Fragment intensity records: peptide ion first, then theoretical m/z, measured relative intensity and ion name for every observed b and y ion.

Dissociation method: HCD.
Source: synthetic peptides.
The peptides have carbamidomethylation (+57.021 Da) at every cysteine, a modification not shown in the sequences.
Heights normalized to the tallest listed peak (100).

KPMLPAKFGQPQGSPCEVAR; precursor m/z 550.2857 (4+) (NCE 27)
[1098.61,3%] b10
[927.46,3%] b17(2+)
[875.40,19%] y8
[862.93,3%] b16(2+)
[818.38,5%] y7
[766.46,3%] b7
[734.39,42%] b14(2+)
[731.35,90%] y6
[690.88,32%] b13(2+)
[675.34,2%] b19(3+)
[662.37,13%] b12(2+)
[658.33,5%] y18(3+)
[638.37,8%] b6
[634.30,32%] y5
[598.34,8%] b11(2+)
[549.81,89%] b10(2+)
[544.60,10%] y15(3+)
[522.28,4%] b15(3+)
[489.93,5%] b14(3+)
[485.78,4%] b9(2+)
[474.27,34%] y4
[470.28,28%] b4
[460.92,11%] b13(3+)
[441.91,4%] b12(3+)
[409.69,7%] y7(2+)
[383.74,3%] b7(2+)
[366.18,100%] y6(2+)
[357.20,3%] b3
[345.22,19%] y3
[246.16,8%] y2
[226.15,5%] b2
[175.12,7%] y1

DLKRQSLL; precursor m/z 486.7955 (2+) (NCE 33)
[841.49,13%] b7
[744.47,42%] y6
[728.40,14%] b6
[641.37,12%] b5
[616.38,30%] y5
[513.31,9%] b4
[460.28,1%] y4
[429.28,100%] y7(2+)
[421.25,42%] b7(2+)
[372.74,54%] y6(2+)
[364.71,13%] b6(2+)
[332.22,3%] y3
[321.19,6%] b5(2+)
[245.19,16%] y2
[229.12,22%] b2
[132.10,26%] y1

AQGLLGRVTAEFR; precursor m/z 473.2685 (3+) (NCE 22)
[673.88,1%] y12(2+)
[609.85,100%] y11(2+)
[581.34,5%] y10(2+)
[524.80,13%] y9(2+)
[468.26,11%] y8(2+)
[370.21,1%] b4
[322.19,2%] y2
[257.12,3%] b3
[200.10,15%] b2

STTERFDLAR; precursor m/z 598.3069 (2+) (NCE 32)
[1021.49,30%] b9
[950.46,19%] b8
[837.37,99%] b7
[722.35,2%] b6
[621.34,24%] y5
[575.28,9%] b5
[554.79,3%] y9(2+)
[511.25,1%] b9(2+)
[504.27,6%] y8(2+)
[475.73,2%] b8(2+)
[474.27,10%] y4
[453.74,4%] y7(2+)
[419.19,3%] b7(2+)
[389.22,32%] y6(2+)
[359.24,100%] y3
[246.16,6%] y2
[189.09,15%] b2
[175.12,67%] y1

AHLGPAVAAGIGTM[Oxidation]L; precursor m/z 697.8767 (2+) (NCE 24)
[1263.65,2%] b14
[1186.65,3%] y13
[1116.62,34%] b13
[1073.57,4%] y12
[1016.54,12%] y11
[1015.57,28%] b12
[958.55,96%] b11
[848.45,3%] y9
[845.46,28%] b10
[788.44,47%] b9
[749.39,31%] y8
[717.40,40%] b8
[678.35,25%] y7
[646.37,62%] b7
[632.33,45%] b14(2+)
[607.31,38%] y6
[558.81,26%] b13(2+)
[550.29,28%] y5
[547.30,13%] b6
[508.29,8%] b12(2+)
[479.78,11%] b11(2+)
[437.21,69%] y4
[423.24,5%] b10(2+)
[394.72,1%] b9(2+)
[380.18,30%] y3
[379.21,13%] b4
[322.19,22%] b3
[279.14,100%] y2
[209.10,22%] b2

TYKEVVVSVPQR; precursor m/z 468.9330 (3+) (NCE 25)
[906.49,10%] b8
[819.46,5%] b7
[720.39,37%] b6
[685.40,20%] y6
[621.32,18%] b5
[586.33,66%] y5
[570.84,2%] y10(2+)
[522.26,3%] b4
[499.30,9%] y4
[453.75,4%] b8(2+)
[410.23,2%] b7(2+)
[400.23,100%] y3
[360.70,3%] b6(2+)
[343.20,4%] y6(2+)
[303.18,3%] y2
[265.12,2%] b2
[250.15,3%] y4(2+)
[200.62,19%] y3(2+)
[175.12,5%] y1

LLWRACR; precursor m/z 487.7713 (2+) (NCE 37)
[800.42,12%] b6
[748.37,10%] y5
[640.39,5%] b5
[569.36,24%] b4
[562.29,2%] y4
[431.23,38%] y6(2+)
[406.19,67%] y3
[374.69,26%] y5(2+)
[335.15,12%] y2
[281.65,10%] y4(2+)
[227.18,29%] b2
[175.12,100%] y1

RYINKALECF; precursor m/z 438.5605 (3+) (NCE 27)
[746.43,16%] b6
[675.39,16%] b5
[574.80,36%] b9(2+)
[547.30,27%] b4
[494.78,42%] b8(2+)
[433.26,44%] b3
[430.26,38%] b7(2+)
[373.72,20%] b6(2+)
[338.20,7%] b5(2+)
[326.12,22%] y2
[320.17,15%] b2
[166.09,100%] y1

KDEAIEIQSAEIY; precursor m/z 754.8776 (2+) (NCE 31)
[1327.67,6%] b12
[1214.59,100%] b11
[1085.55,26%] b10
[1014.51,11%] b9
[927.48,28%] b8
[799.42,37%] b7
[710.34,3%] y6
[686.34,43%] b6
[664.34,3%] b12(2+)
[607.80,4%] b11(2+)
[557.29,51%] b5
[507.76,12%] b9(2+)
[495.24,28%] y4
[444.21,13%] b4
[424.21,4%] y3
[400.21,10%] b7(2+)
[373.17,9%] b3
[295.17,43%] y2
[244.13,12%] b2
[182.08,71%] y1

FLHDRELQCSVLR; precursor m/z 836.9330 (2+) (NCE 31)
[1498.75,18%] b12
[1385.66,7%] b11
[1286.59,5%] b10
[1199.56,2%] b9
[1160.62,4%] y9
[1039.53,6%] b8
[1004.52,12%] y8
[911.47,4%] b7
[875.48,9%] y7
[798.39,7%] b6
[763.40,6%] y12(2+)
[762.39,7%] y6
[749.88,3%] b12(2+)
[706.86,10%] y11(2+)
[693.34,5%] b11(2+)
[669.35,6%] b5
[643.80,15%] b10(2+)
[638.33,9%] y10(2+)
[634.33,5%] y5
[600.28,6%] b9(2+)
[580.81,100%] y9(2+)
[520.27,4%] b8(2+)
[513.25,6%] b4
[474.30,4%] y4
[398.22,9%] b3
[387.27,2%] y3
[288.20,3%] y2
[175.12,36%] y1

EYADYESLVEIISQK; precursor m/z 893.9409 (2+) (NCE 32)
[1494.77,29%] y13
[1423.73,31%] y12
[1308.70,32%] y11
[1199.51,3%] b10
[1145.64,69%] y10
[1070.47,4%] b9
[1016.60,98%] y9
[971.40,4%] b8
[929.57,33%] y8
[816.48,62%] y7
[771.28,5%] b6
[717.41,65%] y6
[642.24,9%] b5
[588.37,36%] y5
[479.18,28%] b4
[475.29,62%] y4
[364.15,9%] b3
[362.20,100%] y3
[293.11,74%] b2
[275.17,12%] y2
[147.11,15%] y1